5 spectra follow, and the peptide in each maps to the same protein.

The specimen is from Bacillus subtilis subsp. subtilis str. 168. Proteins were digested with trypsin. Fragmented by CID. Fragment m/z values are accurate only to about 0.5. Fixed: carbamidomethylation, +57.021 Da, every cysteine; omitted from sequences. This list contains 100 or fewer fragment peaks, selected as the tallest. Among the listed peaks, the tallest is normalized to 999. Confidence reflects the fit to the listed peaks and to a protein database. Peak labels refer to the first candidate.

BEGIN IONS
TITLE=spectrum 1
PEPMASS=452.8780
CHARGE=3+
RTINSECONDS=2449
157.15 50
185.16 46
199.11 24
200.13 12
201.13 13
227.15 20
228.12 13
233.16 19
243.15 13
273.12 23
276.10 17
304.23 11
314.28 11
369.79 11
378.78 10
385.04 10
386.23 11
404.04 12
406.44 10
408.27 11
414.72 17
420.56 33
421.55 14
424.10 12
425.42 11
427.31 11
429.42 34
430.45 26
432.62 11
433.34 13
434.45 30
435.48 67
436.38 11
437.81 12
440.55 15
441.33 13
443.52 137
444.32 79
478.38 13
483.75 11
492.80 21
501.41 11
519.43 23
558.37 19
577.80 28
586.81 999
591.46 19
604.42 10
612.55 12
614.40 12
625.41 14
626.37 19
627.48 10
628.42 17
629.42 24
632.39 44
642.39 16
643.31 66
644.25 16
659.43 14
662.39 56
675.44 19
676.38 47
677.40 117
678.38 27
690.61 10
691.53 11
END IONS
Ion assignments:
- 586.81: y(10)²⁺
- 643.31: y(11)²⁺
- 185.16: b(2)
- 492.80: y(8)²⁺
Rank 1: ALGMEHDGIEER [0.99]

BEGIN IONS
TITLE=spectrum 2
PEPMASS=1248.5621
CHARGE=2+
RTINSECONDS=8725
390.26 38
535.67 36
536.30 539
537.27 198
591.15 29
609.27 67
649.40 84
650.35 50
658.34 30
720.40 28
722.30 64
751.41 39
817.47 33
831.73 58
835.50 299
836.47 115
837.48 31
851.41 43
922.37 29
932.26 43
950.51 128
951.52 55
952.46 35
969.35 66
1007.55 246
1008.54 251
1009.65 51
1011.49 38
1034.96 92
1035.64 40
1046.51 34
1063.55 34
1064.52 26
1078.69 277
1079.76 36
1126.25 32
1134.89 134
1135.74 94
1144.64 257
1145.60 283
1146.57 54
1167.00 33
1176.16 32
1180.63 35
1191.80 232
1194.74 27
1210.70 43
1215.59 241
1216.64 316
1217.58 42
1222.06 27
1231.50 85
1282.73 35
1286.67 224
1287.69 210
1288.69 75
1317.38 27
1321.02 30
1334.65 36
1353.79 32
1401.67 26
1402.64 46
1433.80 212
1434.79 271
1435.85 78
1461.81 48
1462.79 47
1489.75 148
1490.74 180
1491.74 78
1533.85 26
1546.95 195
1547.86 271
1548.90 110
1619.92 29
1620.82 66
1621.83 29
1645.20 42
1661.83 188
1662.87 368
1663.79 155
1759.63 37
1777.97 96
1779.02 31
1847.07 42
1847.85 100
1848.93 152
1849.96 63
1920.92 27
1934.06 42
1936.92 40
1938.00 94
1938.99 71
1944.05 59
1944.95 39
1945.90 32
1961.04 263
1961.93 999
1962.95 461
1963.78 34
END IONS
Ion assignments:
- 536.30: y(4)
- 835.50: y(6) or b(7)
- 1961.04: b(17)
- 1144.64: y(9)
- 1007.55: y(8)
- 1215.59: y(10)
- 1286.67: y(11)
- 1433.80: y(12)
- 1287.69: y(11) iso1
- 537.27: y(4) iso1
- 1546.95: y(13)
- 1661.83: b(15) or y(14)
- 1489.75: b(13)
- 1134.89: y(19)²⁺
- 950.51: y(7) or b(8)
- 1847.85: b(16)
- 649.40: y(5)
- 1461.81: a(13)
- 1210.70: b(10)
- 1936.92: y(16)
- 1035.64: a(9)
- 1334.65: b(12)-H2O
- 1063.55: b(9)
- 922.37: a(8)
- 720.40: b(6)
- 1064.52: b(9) iso1
Rank 1: DIISMCDDLFAAHGDWLPEYK [0.99]

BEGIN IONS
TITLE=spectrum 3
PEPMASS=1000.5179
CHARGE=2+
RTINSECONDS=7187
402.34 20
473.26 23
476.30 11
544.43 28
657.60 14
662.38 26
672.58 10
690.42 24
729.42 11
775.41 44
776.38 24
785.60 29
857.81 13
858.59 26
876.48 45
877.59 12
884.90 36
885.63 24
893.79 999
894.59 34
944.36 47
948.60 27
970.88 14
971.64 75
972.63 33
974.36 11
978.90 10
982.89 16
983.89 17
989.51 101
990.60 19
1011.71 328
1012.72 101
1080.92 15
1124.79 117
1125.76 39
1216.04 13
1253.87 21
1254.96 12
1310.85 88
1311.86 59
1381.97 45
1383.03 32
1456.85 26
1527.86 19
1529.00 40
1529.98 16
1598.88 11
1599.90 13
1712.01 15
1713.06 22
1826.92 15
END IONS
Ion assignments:
- 893.79: y(16)²⁺
- 1011.71: y(9)
- 1124.79: y(10)
- 989.51: b(9)
- 1012.72: y(9) iso1
- 1310.85: y(12)
- 971.64: b(9)-H2O
- 1311.86: y(12) iso1
- 944.36: y(17)²⁺
- 1381.97: y(13)
- 876.48: b(8)
- 1529.00: y(14)
- 1125.76: y(10) iso1
- 972.63: b(9)-H2O iso1
- 1383.03: y(13) iso1
- 785.60: y(7)
- 544.43: y(5)
- 858.59: b(8)-H2O
- 1456.85: b(13)
- 662.38: a(6)
- 690.42: b(6)
- 1253.87: y(11)
- 402.34: y(3)
- 990.60: b(9) iso1
- 1527.86: b(14)
- 1529.98: y(14) iso1
- 1712.01: b(16)
- 657.60: y(6)
- 1599.90: b(15) iso1
- 877.59: b(8) iso1
- 1254.96: y(11) iso1
- 729.42: b(7)-H2O
- 1598.88: b(15)
Rank 1: ITPCFAGELPEQLAALNR [0.99]

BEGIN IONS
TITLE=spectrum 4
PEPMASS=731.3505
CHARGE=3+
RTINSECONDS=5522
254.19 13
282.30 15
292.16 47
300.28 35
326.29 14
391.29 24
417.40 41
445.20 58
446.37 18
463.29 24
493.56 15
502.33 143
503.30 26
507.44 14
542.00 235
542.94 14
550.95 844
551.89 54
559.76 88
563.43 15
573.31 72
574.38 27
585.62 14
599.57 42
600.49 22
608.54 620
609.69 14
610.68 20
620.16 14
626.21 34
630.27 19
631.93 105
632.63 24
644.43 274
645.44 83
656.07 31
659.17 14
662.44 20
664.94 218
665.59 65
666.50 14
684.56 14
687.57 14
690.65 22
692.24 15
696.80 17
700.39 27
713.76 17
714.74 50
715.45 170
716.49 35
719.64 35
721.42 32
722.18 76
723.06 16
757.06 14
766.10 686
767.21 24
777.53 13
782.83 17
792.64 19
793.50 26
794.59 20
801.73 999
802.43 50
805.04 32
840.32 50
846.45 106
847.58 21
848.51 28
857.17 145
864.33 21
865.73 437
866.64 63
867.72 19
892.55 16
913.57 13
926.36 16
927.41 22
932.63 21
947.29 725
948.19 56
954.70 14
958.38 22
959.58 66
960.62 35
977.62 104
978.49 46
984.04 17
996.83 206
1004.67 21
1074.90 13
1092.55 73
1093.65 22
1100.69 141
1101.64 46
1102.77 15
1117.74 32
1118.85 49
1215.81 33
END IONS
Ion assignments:
- 801.73: y(15)²⁺
- 550.95: y(10)²⁺
- 947.29: y(17)²⁺
- 766.10: y(14)²⁺
- 608.54: y(11)²⁺
- 865.73: y(16)²⁺
- 644.43: b(6)-H2O
- 542.00: y(10)-H2O²⁺
- 664.94: y(12)²⁺ or y(18)³⁺
- 996.83: y(18)²⁺
- 715.45: b(7)-H2O
- 502.33: y(9)²⁺
- 1100.69: y(10)
- 846.45: b(8)-H2O
- 631.93: y(17)³⁺
- 977.62: b(9)
- 1092.55: b(10)
- 959.58: b(9)-H2O
- 1101.64: y(10) iso1
- 978.49: b(9) iso1
- 300.28: b(3)
- 1215.81: y(11)
- 848.51: y(8)-H2O
- 463.29: b(4)
- 1093.65: b(10) iso1
- 662.44: b(6)
Rank 1: EAVYQAAMLDPHTSAELSMK [0.99]

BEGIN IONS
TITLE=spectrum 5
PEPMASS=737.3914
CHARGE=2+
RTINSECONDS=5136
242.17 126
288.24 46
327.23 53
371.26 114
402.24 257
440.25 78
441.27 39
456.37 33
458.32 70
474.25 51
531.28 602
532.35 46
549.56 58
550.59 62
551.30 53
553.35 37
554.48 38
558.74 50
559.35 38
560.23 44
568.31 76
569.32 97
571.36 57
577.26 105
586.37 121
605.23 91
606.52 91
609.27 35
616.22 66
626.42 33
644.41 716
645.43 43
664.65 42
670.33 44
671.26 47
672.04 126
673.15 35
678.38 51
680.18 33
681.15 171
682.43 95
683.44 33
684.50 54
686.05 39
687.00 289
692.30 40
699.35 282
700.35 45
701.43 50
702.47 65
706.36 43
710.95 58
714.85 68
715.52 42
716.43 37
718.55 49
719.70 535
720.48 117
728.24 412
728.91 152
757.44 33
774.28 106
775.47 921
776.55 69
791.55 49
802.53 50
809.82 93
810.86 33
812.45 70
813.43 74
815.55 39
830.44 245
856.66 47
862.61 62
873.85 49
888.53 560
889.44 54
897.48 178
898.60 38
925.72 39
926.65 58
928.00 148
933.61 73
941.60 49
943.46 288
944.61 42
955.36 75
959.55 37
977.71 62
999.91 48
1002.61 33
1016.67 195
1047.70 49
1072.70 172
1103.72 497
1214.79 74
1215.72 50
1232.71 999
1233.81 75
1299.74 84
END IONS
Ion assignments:
- 1232.71: y(10)
- 775.47: y(6)
- 644.41: y(5)
- 531.28: y(4)
- 888.53: y(7)
- 1103.72: y(9)
- 728.24: precursor-H2O²⁺
- 943.46: b(8)
- 699.35: b(6)
- 402.24: y(3)
- 830.44: b(7)
- 1016.67: y(8)
- 1072.70: b(9)
- 681.15: y(11)²⁺
- 242.17: b(2)
- 672.04: y(11)-H2O²⁺
- 586.37: b(5)
- 371.26: b(3)
- 569.32: b(5)-NH3
- 682.43: b(6)-NH3
- 1299.74: b(11)
- 440.25: b(4)-H2O
- 568.31: b(5)-H2O
- 1233.81: y(10) iso1
- 813.43: b(7)-NH3
- 458.32: b(4)
- 812.45: b(7)-H2O
- 776.55: y(6) iso1
- 889.44: y(7) iso1
- 532.35: y(4) iso1
- 288.24: y(2)
- 700.35: b(6) iso1
- 645.43: y(5) iso1
- 944.61: b(8) iso1
- 683.44: b(6)-NH3 iso1
- 757.44: y(6)-H2O
- 626.42: y(5)-H2O
Rank 1: LQESQLMLENLR [0.99]

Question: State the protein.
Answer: Alpha-galactosidase (melA, O34645).

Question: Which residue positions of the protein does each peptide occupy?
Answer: LQESQLMLENLR (43-54), ALGMEHDGIEER (182-193), ITPCFAGELPEQLAALNR (356-373), EAVYQAAMLDPHTSAELSMK (392-411), DIISMCDDLFAAHGDWLPEYK (412-432).

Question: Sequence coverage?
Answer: Coverage = 83/432 residues = 19%.